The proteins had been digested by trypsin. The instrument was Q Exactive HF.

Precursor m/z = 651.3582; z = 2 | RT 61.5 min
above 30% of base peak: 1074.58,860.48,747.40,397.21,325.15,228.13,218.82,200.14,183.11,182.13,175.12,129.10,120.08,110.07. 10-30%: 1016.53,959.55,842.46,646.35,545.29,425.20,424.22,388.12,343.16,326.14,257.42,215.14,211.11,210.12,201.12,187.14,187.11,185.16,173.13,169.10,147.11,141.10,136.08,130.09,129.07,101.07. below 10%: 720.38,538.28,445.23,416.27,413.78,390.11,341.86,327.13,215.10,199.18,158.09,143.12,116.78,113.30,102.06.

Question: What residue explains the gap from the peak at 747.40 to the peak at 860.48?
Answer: A difference of 113.08 is observed; it matches leucine or isoleucine (L/I), residue mass 113.08.

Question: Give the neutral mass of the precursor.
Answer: (m/z − 1.00728) × 2 = 1300.702 Da.

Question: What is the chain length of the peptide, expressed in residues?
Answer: It has 11 residues.

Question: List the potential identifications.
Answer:
#1 QVDVLTTEQLR, 99%

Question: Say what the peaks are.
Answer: y7 at 860.48; y6 at 747.40; y9 at 1074.58; a2 at 200.14; b3-H2O at 325.15; b2 at 228.13; y1 at 175.12; y5 at 646.35; b3-NH3 at 326.14; y8 at 959.55; a1 at 101.07; b2-H2O at 210.12; b4-NH3 at 425.20; b3 at 343.16; internal-LT at 215.14; internal-LT-CO at 187.14; b2-NH3 at 211.11; y7-H2O at 842.46; internal-VD-CO at 187.11; b4-H2O at 424.22; internal-VD at 215.10; imm. E at 102.06; y3 at 416.27; b5-NH3 at 538.28; y1-NH3 at 158.09

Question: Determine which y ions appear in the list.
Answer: y1, y3, y5, y6, y7, y8 and y9.

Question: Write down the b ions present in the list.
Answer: b2 and b3.

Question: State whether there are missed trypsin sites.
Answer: It has none.

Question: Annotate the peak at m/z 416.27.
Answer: That peak, m/z 416.27, is y3: the last 3 residues (QLR), charge 1+.